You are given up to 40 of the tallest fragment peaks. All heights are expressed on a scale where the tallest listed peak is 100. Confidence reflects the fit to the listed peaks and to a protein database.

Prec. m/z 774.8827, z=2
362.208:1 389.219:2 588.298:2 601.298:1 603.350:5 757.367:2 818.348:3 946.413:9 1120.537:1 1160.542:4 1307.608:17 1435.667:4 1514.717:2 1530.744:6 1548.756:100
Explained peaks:
y6	588.298
y8	818.348
y9	946.413
y10	1160.542
y11	1307.608
y12	1435.667
b3	389.219
b4	603.350
p	1548.756
Suggested sequence: IQFK[+86.0368]QDDGTGPEK - probable
Theoretical neutral mass: 1547.7468 Da | Share of listed intensity explained: 92% | Backbone bonds with an ion: 6 of 12 | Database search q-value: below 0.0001 | Species: Mus musculus

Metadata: The analysed material came from Mus musculus. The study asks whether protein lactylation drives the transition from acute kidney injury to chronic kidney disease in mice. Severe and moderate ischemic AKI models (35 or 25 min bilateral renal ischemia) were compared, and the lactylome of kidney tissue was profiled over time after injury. Protein cleavage by trypsin. Spectra from timsTOF Pro. These are deconvoluted peaks, so an ion of higher charge, the precursor included, can appear at its 1+ m/z.